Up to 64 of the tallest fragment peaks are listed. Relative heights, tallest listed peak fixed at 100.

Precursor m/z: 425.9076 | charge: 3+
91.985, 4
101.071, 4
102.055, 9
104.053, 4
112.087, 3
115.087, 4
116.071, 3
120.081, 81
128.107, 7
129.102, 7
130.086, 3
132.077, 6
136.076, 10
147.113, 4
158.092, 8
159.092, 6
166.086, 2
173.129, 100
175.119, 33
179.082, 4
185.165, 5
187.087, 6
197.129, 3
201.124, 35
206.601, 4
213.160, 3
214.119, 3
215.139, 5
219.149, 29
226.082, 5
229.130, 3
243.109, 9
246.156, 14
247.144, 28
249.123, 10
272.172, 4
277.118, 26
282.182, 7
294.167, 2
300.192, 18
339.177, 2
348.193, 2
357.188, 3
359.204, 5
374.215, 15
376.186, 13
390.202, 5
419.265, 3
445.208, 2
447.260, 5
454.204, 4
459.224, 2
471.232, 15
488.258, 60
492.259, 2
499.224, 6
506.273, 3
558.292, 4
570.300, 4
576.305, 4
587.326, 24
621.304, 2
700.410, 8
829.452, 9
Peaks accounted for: {"175.119": "y1 +R", "246.156": "y2 +A", "374.215": "y3 +Q", "488.258": "y4 +N", "587.326": "y5 +V", "294.167": "y5++", "700.410": "y6 +I", "829.452": "y7 +E", "359.204": "y9+++ +VF", "201.124": "b2 +SI", "300.192": "b3 +V", "447.260": "b4 +F", "576.305": "b5 +E", "158.092": "y1-NH3", "229.130": "y2-NH3", "357.188": "y3-NH3", "471.232": "y4-NH3", "570.300": "y5-NH3", "282.182": "b3-H2O", "558.292": "b5-H2O", "173.129": "a2", "419.265": "a4", "185.165": "int. IV-CO", "213.160": "int. IV", "214.119": "int. VN", "219.149": "int. VF-CO", "243.109": "int. NQ", "247.144": "int. VF", "249.123": "int. FE-CO", "277.118": "int. FE", "376.186": "int. VFE", "390.202": "int. FEI", "101.071": "Q immonium", "102.055": "E immonium", "112.087": "R-NH3 immonium", "120.081": "F immonium"}
Interpretation: SIVFEIVNQAR (confidence 99%)
PTMs: none | Chemical formula: C57H94N16O17 | Calculated monoisotopic mass: 1274.6983 Da | Precursor error: +2.1 ppm | Bonds covered: 9 of 10 | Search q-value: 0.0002 | Organism: Vibrio anguillarum | Order not fixed by the main ion series: S1-I2

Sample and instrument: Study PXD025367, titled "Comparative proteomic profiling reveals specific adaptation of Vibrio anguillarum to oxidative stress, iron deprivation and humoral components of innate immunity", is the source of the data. Sampled organism(s): Vibrio anguillarum. Enzymatic digestion was performed using trypsin. MS2 spectra: HCD, acquired on Q Exactive.